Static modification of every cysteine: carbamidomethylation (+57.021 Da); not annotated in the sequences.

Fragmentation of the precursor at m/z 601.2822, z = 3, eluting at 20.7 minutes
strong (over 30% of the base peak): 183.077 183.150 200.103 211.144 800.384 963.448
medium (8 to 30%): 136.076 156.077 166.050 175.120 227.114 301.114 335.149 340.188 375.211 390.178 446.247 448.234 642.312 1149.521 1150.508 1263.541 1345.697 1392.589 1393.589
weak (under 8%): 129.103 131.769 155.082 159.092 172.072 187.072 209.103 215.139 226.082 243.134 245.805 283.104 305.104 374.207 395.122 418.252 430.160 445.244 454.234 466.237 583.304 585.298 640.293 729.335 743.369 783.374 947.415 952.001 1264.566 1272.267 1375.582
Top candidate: AQPLENGEYGTGHLCR (99%)
Mods: only the fixed ones
Theoretical neutral mass: 1800.8213 Da
Explained intensity: 72%
Bond coverage: 12 of 15
From protein: Pyruvate decarboxylase (SMACR_04539, A0A8S8ZR47)
Position in protein: 400-415
Taxon: Sordaria macrospora
Neutral mass: 1800.825 Da
Peak labels:
y1 175.120
y2 335.149
y3 448.234
y4 585.298
y5 642.312
y6 743.369
y7 800.384
y8 963.448
y10 1149.521
y11 1263.541
y12 1392.589
b2 200.103
y12-17 1375.582
b2-17 183.077
internal NG 172.072
internal PL-28 183.150
internal GE 187.072
internal PL 211.144
internal LE-28 215.139
internal LE 243.134
internal ENG-18 283.104
internal ENG 301.114
internal PLE 340.188
internal ENGE 430.160
internal PLEN 454.234
internal PLENGE 640.293
Y immonium 136.076
y12 isotope 1393.589

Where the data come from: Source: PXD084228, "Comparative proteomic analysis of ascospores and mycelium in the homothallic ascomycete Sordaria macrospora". The sample was prepared from Sordaria macrospora. Conditions of this sample: genotype: wild type; medium: SWG medium. Protease: trypsin. These are HCD spectra acquired on Q Exactive HF.